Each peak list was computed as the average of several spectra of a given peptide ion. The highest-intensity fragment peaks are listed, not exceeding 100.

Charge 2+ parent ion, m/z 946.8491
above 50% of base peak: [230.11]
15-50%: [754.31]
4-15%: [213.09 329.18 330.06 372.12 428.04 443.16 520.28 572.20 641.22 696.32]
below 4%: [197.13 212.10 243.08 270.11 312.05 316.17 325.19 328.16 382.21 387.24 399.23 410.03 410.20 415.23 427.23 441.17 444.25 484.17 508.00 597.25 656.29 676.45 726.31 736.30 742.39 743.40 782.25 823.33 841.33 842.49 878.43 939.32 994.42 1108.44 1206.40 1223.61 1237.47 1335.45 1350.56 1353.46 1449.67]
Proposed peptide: Q(pyro)MEAES(ph)ISSS(ph)EEIVPN, probability 45%; Q(pyro)MEAES(ph)ISS(ph)SEEIVPN, probability 45%
Localization is not certain.
Ions assigned (top candidate):
m/z 230.11: y2 +PN
m/z 329.18: y3 +V
m/z 243.08: b2 +Q(pyro)M
m/z 372.12: b3 +E
m/z 443.16: b4 +A
m/z 572.20: b5 +E
m/z 939.32: b8 +S(ph)IS
m/z 212.10: y2-18
m/z 213.09: y2-17
m/z 641.22: b6-98
m/z 754.31: b7-98
m/z 841.33: b8-98
m/z 1353.46: b12-98
m/z 197.13: VP internal

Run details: The sample was taken from Escherichia coli. The peptide ions were fragmented by HCD.